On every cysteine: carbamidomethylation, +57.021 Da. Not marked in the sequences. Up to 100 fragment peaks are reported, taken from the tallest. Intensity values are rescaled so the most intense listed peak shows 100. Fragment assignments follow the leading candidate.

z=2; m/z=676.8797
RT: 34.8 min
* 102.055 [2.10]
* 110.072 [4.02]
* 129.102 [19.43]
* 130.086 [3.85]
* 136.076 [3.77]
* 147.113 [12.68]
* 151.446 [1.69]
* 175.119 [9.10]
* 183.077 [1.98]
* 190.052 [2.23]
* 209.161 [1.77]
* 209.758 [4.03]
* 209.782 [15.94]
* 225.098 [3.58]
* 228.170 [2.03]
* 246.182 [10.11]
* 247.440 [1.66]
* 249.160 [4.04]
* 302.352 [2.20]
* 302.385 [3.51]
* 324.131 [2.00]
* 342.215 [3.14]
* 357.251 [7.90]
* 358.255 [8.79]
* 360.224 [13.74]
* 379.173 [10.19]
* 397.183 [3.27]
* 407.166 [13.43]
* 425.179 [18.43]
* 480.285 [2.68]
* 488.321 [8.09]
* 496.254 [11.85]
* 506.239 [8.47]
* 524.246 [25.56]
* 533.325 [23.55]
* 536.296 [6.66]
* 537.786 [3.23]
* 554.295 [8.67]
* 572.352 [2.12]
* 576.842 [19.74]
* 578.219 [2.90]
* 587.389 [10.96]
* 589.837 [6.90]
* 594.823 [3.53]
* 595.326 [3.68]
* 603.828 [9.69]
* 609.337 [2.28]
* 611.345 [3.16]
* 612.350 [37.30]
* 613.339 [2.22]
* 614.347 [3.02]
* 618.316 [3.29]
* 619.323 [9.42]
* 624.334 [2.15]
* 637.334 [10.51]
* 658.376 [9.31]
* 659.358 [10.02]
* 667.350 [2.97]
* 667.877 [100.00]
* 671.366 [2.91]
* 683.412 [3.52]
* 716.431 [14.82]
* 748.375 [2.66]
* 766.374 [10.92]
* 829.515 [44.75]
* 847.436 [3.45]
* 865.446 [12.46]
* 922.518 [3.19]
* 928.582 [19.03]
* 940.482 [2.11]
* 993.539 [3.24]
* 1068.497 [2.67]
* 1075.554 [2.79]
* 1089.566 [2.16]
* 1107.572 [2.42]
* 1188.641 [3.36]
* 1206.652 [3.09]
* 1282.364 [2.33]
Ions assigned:
* 102.055 = a1
* 110.072 = imm. H
* 129.102 = y1-H2O
* 130.086 = y1-NH3
* 147.113 = y1
* 183.077 = b2-H2O
* 225.098 = internal SH
* 228.170 = y2-H2O
* 246.182 = y2
* 342.215 = y3-H2O
* 360.224 = y3
* 397.183 = a4
* 407.166 = b4-H2O
* 425.179 = b4
* 488.321 = y4
* 496.254 = a5
* 506.239 = b5-H2O
* 524.246 = b5
* 533.325 = y9++
* 554.295 = b10++
* 576.842 = y10++
* 587.389 = y5
* 594.823 = b11-H2O++
* 595.326 = b11-H2O++ isotope
* 603.828 = b11++
* 609.337 = a6
* 619.323 = b6-H2O
* 637.334 = b6
* 667.877 = prec-H2O++
* 716.431 = y6
* 766.374 = b7
* 829.515 = y7
* 847.436 = b8-H2O
* 865.446 = b8
* 928.582 = y8
* 993.539 = b9
* 1089.566 = b10-H2O
* 1107.572 = b10
* 1188.641 = b11-H2O
* 1206.652 = b11
Suggested sequence: EASHVLEVKNVK (confidence 99%)
Molecular formula: C59H101N17O19; Monoisotopic mass: 1351.7460 Da; Error: -0.8 ppm; Cleavages seen: 10 of 11; Protein match: Serine/threonine-protein kinase MRCK beta (CDC42BPB, Q9Y5S2); Residues: 705-716; Observed mass: 1351.745 Da

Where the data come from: Sampled organism(s): Homo sapiens. The sample: material: cultured breast cancer cells. The peptides come from proteins digested with trypsin. Fragmentation | HCD.